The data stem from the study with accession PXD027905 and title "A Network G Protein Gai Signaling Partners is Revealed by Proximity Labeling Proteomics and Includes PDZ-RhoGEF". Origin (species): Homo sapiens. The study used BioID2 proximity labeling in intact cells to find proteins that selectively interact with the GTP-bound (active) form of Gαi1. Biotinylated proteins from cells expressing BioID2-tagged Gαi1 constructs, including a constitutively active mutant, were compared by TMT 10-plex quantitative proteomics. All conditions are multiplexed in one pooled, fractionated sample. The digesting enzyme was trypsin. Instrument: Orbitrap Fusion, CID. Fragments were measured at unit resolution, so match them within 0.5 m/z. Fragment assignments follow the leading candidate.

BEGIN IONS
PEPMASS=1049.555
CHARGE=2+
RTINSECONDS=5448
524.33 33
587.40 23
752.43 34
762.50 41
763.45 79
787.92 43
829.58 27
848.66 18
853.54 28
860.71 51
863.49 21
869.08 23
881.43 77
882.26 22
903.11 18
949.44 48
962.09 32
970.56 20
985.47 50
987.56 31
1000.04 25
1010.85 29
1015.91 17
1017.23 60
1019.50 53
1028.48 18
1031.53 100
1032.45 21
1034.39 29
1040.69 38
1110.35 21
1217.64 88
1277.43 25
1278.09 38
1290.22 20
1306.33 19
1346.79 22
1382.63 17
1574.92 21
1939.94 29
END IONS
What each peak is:
524.33 y4
752.43 y6
881.43 y7
1382.63 y12
587.40 b1
829.58 b3
1217.64 b7
1346.79 b8
1574.92 b10
787.92 b10^2
863.49 y7-H2O
1028.48 b5-NH3
1040.69 parent-H2O^2
882.26 y7 isotope
Suggested sequence: [+229.1629]-K[+229.1629]EISEGDEVEVYSR (firm)
Mods: a TMT 6/10/11-plex tag on the N-terminus and a TMT 6/10/11-plex tag on K1
Intensity explained: 34%
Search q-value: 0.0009
Precursor neutral mass: 2097.095 Da
Order not shown by the fragments: S4-D7, V9-E10, V11-R14